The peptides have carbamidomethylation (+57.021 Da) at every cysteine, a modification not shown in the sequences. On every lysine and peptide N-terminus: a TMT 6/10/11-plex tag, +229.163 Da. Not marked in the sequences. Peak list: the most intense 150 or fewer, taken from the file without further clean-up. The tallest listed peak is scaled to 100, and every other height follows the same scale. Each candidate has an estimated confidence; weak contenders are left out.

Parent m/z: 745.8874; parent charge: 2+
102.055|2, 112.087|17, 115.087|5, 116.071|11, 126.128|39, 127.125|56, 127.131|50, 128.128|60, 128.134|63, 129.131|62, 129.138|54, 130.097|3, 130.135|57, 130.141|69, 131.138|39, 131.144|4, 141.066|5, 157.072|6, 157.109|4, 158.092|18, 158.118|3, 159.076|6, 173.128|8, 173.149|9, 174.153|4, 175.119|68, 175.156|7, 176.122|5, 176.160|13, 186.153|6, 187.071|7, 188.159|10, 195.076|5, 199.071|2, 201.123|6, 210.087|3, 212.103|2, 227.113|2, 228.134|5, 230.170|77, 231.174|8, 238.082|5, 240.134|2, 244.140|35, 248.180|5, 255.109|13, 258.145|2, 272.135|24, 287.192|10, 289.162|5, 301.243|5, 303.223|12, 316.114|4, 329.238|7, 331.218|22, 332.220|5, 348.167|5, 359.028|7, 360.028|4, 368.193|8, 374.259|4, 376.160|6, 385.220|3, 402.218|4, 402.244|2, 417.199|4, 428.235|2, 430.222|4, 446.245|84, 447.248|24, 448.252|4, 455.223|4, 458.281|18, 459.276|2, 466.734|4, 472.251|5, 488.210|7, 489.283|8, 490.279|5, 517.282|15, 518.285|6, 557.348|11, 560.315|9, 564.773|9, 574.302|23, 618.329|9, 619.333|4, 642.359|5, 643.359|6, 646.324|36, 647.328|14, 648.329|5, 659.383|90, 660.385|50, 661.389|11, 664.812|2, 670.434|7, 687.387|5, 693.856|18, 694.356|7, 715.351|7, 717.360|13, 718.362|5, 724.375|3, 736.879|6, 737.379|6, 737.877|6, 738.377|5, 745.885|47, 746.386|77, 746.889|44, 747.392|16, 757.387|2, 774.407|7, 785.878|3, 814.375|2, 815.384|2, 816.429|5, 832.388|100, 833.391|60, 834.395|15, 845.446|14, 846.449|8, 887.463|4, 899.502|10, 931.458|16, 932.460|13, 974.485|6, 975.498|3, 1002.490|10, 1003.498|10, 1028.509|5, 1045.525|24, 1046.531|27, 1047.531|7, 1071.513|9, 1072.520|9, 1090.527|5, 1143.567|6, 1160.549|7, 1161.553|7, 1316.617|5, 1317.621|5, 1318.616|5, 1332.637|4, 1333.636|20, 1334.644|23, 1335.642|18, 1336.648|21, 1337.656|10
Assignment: TDAEADVASLNR
ID confidence: 99%
Mods: only the fixed ones
Intensity explained: 78%
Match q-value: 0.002
Peptide ends: one end was not made by the enzyme
Residues the ladder does not order: none
What each peak is:
175.119	y1 +R
289.162	y2 +N
402.244	y3 +L
560.315	y5 +AS
659.383	y6 +V
774.407	y7 +D
845.446	y8 +A
974.485	y9 +E
1045.525	y10 +A
1160.549	y11 +D
331.218	b1 +T
446.245	b2 +D
517.282	b3 +A
646.324	b4 +E
717.360	b5 +A
832.388	b6 +D
931.458	b7 +V
1002.490	b8 +A
157.109	y1-H2O
158.092	y1-NH3
272.135	y2-NH3
385.220	y3-NH3
472.251	y4-NH3
642.359	y6-NH3
757.387	y7-NH3
1028.509	y10-NH3
428.235	b2-H2O
814.375	b6-H2O
1071.513	b9-H2O
303.223	a1
618.329	a4
736.879	precursor-H2O(2+)
745.885	precursor(2+)
141.066	int. AS-H2O
159.076	int. AS
173.128	int. SL-CO
187.071	int. DA
201.123	int. SL
228.134	int. LN
240.134	int. VAS-H2O
258.145	int. VAS
316.114	int. DAE
102.055	imm E
112.087	imm R-NH3
230.170	cleaved tag
126.128	reporter ion
127.125	reporter ion
127.131	reporter ion
128.128	reporter ion
128.134	reporter ion
129.131	reporter ion
129.138	reporter ion
130.135	reporter ion
130.141	reporter ion
131.138	reporter ion
131.144	reporter ion
176.122	y1+i
231.174	cleaved tag+i
332.220	b1+i
447.248	b2+i
448.252	b2+2i
518.285	b3+i
619.333	a4+i
647.328	b4+i
648.329	b4+2i
660.385	y6+i
661.389	y6+2i
718.362	b5+i
737.379	precursor-H2O(2+)+i
737.877	precursor-H2O(2+)+2i
738.377	precursor-H2O(2+)+3i
746.386	precursor(2+)+i
746.889	precursor(2+)+2i
747.392	precursor(2+)+3i
815.384	b6-H2O+i
833.391	b6+i
834.395	b6+2i
846.449	y8+i
932.460	b7+i
1003.498	b8+i
1046.531	y10+i
1047.531	y10+2i
1072.520	b9-H2O+i
1161.553	y11+i

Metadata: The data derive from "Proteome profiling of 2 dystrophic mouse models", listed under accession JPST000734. organism=Mus musculus. Conditions of this sample: strain: C57BL/6 background; material: tibialis anterior muscle; health: mixed: healthy and Duchenne muscular dystrophy models; time: 16 weeks of age; multiplexed genotypes: wild type, mdx, mdx52 (3 mice each); fraction: IEF fraction 09. Digestion protease: trypsin. Instrument = Q Exactive; fragmentation = HCD.